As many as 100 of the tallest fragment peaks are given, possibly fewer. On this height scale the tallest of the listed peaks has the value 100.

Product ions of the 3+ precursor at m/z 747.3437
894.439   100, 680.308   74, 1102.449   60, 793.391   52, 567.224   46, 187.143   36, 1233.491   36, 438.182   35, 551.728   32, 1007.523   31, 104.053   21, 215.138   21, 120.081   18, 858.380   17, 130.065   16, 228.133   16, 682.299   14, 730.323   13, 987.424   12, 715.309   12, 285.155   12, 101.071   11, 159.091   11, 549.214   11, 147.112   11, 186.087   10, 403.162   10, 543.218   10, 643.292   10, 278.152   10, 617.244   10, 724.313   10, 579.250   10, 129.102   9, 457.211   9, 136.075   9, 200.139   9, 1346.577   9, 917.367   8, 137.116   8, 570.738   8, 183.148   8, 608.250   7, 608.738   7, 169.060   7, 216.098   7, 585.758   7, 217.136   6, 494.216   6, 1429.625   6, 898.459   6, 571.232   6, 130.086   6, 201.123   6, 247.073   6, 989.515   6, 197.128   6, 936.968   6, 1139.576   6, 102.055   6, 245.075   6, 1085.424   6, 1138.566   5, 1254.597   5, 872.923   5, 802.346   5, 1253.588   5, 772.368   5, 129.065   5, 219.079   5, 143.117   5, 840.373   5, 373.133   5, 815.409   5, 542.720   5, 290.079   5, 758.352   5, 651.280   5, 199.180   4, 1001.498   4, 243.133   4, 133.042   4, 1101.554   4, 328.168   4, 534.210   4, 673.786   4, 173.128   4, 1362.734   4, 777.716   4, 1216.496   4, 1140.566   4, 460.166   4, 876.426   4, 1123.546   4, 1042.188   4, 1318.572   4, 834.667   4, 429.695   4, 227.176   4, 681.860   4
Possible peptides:
1. GQDRWSQEDMLTLLEC(cam)MK (confidence 0.99)
Mods: carbamidomethylation on C16; Precursor error: +0.9 ppm; Intensity explained: 76%; Cleavages seen: 15 of 17; Protein match: Nucleolar transcription factor 1 (UBTF, P17480); Protein's organism: Homo sapiens
Ion assignments: 101.071 immonium Q | 102.055 immonium E | 104.053 immonium M | 129.102 y1-H2O | 130.086 y1-NH3 | 133.042 immonium C(cam) | 147.112 y1 | 159.091 immonium W | 169.060 b2-NH3 | 186.087 b2 | 187.143 int. LT-CO | 197.128 int. LT-H2O | 199.180 int. LL-CO | 215.138 int. LT | 216.098 int. SQ | 219.079 int. DM-CO | 227.176 int. LL | 243.133 int. LE | 245.075 int. ED | 247.073 int. DM | 278.152 y2 | 290.079 int. EC(cam) | 373.133 int. QED | 403.162 int. LEC(cam) | 429.695 b7++ | 438.182 y3 | 457.211 b4 | 460.166 int. SQED | 494.216 b8++ | 542.720 b9-H2O++ | 543.218 b9-NH3++ | 549.214 y4-H2O | 551.728 b9++ | 567.224 y4 | 608.738 b10-NH3++ | 617.244 b10++ | 643.292 b5 | 673.786 b11++ | 680.308 y5 | 715.309 b12-H2O++ | 724.313 b12++ | 730.323 b6 | 793.391 y6 | 840.373 b7-H2O | 858.380 b7 | 876.426 y7-H2O | 894.439 y7 | 987.424 b8 | 989.515 y8-H2O | 1007.523 y8 | 1085.424 b9-NH3 | 1102.449 b9 | 1138.566 y9 | 1139.576 y9 isotope | 1233.491 b10 | 1253.588 y10 | 1254.597 y10 isotope | 1318.572 a11 | 1346.577 b11

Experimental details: Sample origin: Homo sapiens. Sample details: extract: whole proteome; method: triplex SILAC (light/medium/heavy), basic reversed-phase fractionation, Q Exactive; silac mix: light lenalidomide 1 uM, medium lenalidomide 10 uM, heavy DMSO; fraction: 13. The peptides come from proteins digested with trypsin. Precursors were fragmented using HCD.